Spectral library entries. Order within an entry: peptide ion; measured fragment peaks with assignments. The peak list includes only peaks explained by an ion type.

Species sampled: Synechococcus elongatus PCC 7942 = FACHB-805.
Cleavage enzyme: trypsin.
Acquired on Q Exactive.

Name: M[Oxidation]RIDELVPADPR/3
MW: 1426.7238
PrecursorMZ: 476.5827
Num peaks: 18
102.055 2 imm(E)
141.102 3 PA-CO internal
158.092 3 y1-NH3
169.097 2 PA internal
175.119 22 y1
254.160 2 y2-H2O
255.145 6 y2-NH3
272.171 100 y2
278.148 4 y5++
284.124 12 PAD internal
468.256 5 b4-CH4SO
532.255 5 b4
555.288 12 y5
597.298 9 b5-CH4SO
661.296 23 b5
710.382 7 b6-CH4SO
746.387 3 a6
774.380 15 b6
Probability: 99%

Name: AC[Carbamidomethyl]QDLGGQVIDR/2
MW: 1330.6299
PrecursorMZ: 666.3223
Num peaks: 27
101.071 43 imm(Q)
112.087 5 imm(R-NH3)
133.043 18 imm(C(cam))
158.092 7 y1-NH3
175.119 77 y1
186.087 5 GQ internal
204.080 22 a2
229.118 6 DL internal
232.075 55 b2
243.109 13 GGQ internal
244.093 17 QD internal
289.096 15 C[Carbamidomethyl]Q internal
290.146 17 y2
342.177 8 GGQV internal
357.177 6 QDL internal
360.135 5 b3
403.229 16 y3
404.123 17 C[Carbamidomethyl]QD internal
475.161 12 b4
502.298 13 y4
541.783 13 y10-H2O++
687.378 24 y6
744.399 100 y7
857.483 49 y8
972.510 45 y9
1083.542 17 y10-NH3
1100.568 31 y10
Probability: 99%

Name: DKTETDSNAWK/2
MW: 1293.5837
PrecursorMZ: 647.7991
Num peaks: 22
129.102 100 y1-H2O
130.086 18 y1-NH3
147.113 15 y1
159.092 40 imm(W)
202.082 4 SN internal
203.102 4 TE-CO internal
226.119 37 b2-H2O
227.102 5 b2-NH3
231.097 5 TE internal
244.129 23 b2
316.165 3 y2-NH3
327.166 5 b3-H2O
333.192 19 y2
345.176 6 b3
404.229 8 y3
605.303 10 y5
720.330 5 y6
821.380 11 y7
932.404 3 y8-H2O
950.417 10 y8
1033.454 4 y9-H2O
1051.468 19 y9
Probability: 99%